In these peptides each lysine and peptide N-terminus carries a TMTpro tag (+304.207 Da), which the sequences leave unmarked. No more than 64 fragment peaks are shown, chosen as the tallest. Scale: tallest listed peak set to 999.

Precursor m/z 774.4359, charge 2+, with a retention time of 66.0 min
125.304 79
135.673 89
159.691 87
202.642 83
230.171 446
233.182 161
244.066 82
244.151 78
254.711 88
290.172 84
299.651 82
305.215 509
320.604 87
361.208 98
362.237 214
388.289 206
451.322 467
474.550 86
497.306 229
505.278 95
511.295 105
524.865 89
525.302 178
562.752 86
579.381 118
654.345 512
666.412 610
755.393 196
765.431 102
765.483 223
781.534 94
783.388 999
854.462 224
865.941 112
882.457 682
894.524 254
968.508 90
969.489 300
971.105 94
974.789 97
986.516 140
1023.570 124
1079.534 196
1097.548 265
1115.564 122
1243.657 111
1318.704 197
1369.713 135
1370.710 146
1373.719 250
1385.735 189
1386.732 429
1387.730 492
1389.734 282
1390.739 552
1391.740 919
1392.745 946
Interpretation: GYEEVSQK (0.99)
PTMs: only the fixed ones; Source protein: Ubiquitin thioesterase otulin (Otulin, Q3UCV8); Order not fixed by the main ion series: none
Annotated peaks: 305.215: intact tag; 362.237: b1+; 451.322: y1+; 497.306: a2+; 525.302: b2+; 579.381: y2+; 654.345: b3+; 666.412: y3+; 755.393: a4+; 765.431: p-H2O++; 765.483: y4+; 783.388: b4+; 854.462: a5+; 882.457: b5+; 894.524: y5+; 969.489: b6+; 1023.570: y6+; 1079.534: b7-H2O+; 1097.548: b7+

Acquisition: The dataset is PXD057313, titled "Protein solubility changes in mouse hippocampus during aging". This sample is of Mus musculus origin. Sample conditions: run type: fraction series; material: hippocampus; fraction: 34. Enzyme: trypsin. Spectra were recorded on Orbitrap Exploris 480 using HCD fragmentation.